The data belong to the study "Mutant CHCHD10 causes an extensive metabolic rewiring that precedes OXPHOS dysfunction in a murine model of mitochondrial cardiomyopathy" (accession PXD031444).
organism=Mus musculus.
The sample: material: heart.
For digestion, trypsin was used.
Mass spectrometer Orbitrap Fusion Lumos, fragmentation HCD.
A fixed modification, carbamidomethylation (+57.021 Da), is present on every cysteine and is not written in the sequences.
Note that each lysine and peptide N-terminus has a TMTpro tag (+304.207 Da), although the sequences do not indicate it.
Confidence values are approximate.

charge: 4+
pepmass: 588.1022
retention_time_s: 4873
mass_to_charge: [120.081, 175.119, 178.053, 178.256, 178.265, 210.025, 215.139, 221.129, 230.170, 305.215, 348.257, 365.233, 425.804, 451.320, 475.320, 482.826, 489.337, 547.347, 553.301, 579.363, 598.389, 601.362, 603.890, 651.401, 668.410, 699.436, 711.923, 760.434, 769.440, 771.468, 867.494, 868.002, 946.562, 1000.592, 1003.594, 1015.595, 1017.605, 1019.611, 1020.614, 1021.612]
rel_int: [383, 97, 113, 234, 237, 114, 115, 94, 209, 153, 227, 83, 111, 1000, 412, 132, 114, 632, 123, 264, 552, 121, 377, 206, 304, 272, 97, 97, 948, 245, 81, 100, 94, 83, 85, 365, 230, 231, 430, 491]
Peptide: KLNELESDLTFK
Assignment confidence: 0.99
PTMs: only the fixed ones | Chemical formula: C88[13C]21H180N18[15N]6O31 | Precursor error: +1.0 ppm | Cleavages seen: 10 of 11 | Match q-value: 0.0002 | Taxon: Mus musculus | Observed mass: 2348.380 Da | Order not fixed by the main ion series: K1-L2
Ion assignments:
120.081 imm F
215.139 LT internal
305.215 tag ion
425.804 b2 2+
451.320 y1
482.826 b3 2+
547.347 b4 2+
598.389 y2
603.890 b5 2+
668.410 b6 2+
699.436 y3
711.923 b7 2+
760.434 b8-H2O 2+
769.440 b8 2+
867.494 b10-H2O 2+
868.002 b10-H2O 2+ iso1